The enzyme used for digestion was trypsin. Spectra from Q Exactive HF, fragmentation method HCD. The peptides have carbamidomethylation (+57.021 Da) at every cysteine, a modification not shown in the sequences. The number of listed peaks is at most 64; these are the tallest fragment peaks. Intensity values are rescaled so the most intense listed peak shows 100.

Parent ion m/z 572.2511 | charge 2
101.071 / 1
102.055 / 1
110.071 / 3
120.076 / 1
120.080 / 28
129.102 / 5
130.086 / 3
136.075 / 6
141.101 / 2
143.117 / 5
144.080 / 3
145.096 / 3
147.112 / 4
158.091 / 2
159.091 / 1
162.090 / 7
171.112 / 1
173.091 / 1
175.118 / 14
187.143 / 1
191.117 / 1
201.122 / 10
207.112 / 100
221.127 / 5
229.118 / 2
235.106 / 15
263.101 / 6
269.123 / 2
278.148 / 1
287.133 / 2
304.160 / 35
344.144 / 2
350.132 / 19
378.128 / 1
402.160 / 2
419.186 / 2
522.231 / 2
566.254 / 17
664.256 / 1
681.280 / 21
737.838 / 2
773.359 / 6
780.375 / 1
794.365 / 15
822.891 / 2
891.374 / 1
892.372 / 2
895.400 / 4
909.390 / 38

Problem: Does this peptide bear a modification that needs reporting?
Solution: No.

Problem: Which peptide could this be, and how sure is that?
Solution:
1) SFDIDFDER, 99%

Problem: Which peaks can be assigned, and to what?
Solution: imm. E 102.055, imm. F 120.080, y1-NH3 158.091, y1 175.118, int(DI-CO) 201.122, a2 207.112, int(DI) 229.118, b2 235.106, int(FD) 263.101, y2-NH3 287.133, y2 304.160, int(DID) 344.144, b3 350.132, int(DFD) 378.128, y3-NH3 402.160, y3 419.186, y4 566.254, y5-NH3 664.256, y5 681.280, y6 794.365, y7-H2O 891.374, y7 909.390

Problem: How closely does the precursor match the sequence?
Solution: Error in ppm: -0.3 (calculated m/z 572.2513).

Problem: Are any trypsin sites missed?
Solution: None.

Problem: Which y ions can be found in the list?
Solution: y1, y2, y3, y4, y5, y6 and y7.

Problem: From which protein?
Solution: Tetratricopeptide repeat (TPR)-like superfamily protein (At1g78915, F4IBX5, Arabidopsis thaliana), residues 75 to 83; number of other genes with the same peptide: 5.